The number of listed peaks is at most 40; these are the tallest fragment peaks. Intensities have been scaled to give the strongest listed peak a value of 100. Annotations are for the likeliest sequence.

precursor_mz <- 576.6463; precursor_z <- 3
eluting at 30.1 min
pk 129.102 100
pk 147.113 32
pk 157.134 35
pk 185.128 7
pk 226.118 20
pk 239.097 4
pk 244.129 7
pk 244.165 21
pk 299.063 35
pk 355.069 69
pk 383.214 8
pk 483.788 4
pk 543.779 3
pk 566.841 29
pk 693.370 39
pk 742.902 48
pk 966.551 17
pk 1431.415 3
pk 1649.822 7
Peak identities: 147.11 [y1], 244.17 [y2], 693.37 [y13^2+], 244.13 [b2], 543.78 [b10^2+], 742.90 [b14^2+], 129.10 [y1-H2O], 483.79 [y9-H2O^2+], 226.12 [b2-H2O]
Proposed peptide: DKVTGQDDKVAQAKPK
Posterior probability: 90%
Formula: C73H126N22O26; Calculated monoisotopic mass: 1726.9214 Da; Precursor error: -2.5 ppm; Share of listed intensity explained: 56%; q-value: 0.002; Source protein: Flagellar hook-length control protein FliK (fliK, Q88EU2); Organism: Pseudomonas putida; Precursor neutral mass: 1726.917 Da; Order taken from the database: D1-K2, T4-V10, A11-K14

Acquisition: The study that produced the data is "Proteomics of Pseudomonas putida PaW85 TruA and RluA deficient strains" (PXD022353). Source organism: Pseudomonas putida KT2440. The sample: strain: PaW85 (KT2440 isogenic); material: whole cells; genotype: wild type; medium: M9 glucose + casamino acids; time: mid-log phase. Proteins were proteolysed with trypsin. Tandem mass spectra were obtained on LTQ Orbitrap XL.